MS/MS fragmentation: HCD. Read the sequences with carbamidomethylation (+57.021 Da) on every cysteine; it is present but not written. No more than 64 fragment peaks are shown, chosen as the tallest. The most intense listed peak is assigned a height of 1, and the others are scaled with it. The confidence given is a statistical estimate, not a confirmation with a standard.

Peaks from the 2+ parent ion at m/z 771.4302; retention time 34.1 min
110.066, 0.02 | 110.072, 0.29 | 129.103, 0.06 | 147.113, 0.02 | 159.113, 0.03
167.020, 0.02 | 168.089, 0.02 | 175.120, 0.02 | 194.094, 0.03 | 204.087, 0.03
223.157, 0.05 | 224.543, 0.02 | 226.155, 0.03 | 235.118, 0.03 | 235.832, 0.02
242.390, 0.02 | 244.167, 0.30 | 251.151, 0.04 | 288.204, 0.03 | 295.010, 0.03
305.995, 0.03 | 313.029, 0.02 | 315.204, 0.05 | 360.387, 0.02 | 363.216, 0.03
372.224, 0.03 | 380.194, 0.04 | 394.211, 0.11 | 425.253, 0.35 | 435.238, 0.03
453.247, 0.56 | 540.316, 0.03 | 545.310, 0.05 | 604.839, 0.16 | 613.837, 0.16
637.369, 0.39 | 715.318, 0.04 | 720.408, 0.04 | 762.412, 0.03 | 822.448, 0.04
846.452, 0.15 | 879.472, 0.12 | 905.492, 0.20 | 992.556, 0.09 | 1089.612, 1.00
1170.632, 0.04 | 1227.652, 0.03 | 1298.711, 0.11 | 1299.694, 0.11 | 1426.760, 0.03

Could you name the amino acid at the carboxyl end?
Lysine (K).

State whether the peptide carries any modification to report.
Modifications to report: none.

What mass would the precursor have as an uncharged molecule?
The calculation (m/z − 1.00728) × 2 returns 1540.846 Da.

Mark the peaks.
147.113 (y1 +K); 244.167 (y2 +P); 315.204 (y3 +A); 372.224 (y4 +G); 540.316 (y6 +PA); 637.369 (y7 +P); 822.448 (y9 +GQ); 879.472 (y10 +G); 992.556 (y11 +L); 1089.612 (y12 +P); 545.310 (y12^2); 613.837 (y13^2 +H); 453.247 (b4); 720.408 (b7 +PLG); 905.492 (b9 +GQ); 1170.632 (b12 +PPA); 1227.652 (b13 +G); 129.103 (y1-H2O); 226.155 (y2-H2O); 435.238 (b4-H2O); 425.253 (a4); 223.157 (internal LH-CO); 235.118 (internal HP); 251.151 (internal LH); 380.194 (internal GQPP); 394.211 (internal QPPA); 110.072 (Imm-H)

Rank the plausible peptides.
* TTLHPLGGQPPAGAPK 0.99

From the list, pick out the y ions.
y1, y2, y3, y4, y6, y7, y9, y10, y11, y12 and y13.

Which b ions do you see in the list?
b4, b7, b9, b12 and b13.

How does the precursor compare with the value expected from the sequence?
theoretical_mz=771.4254; error=+6.3 ppm.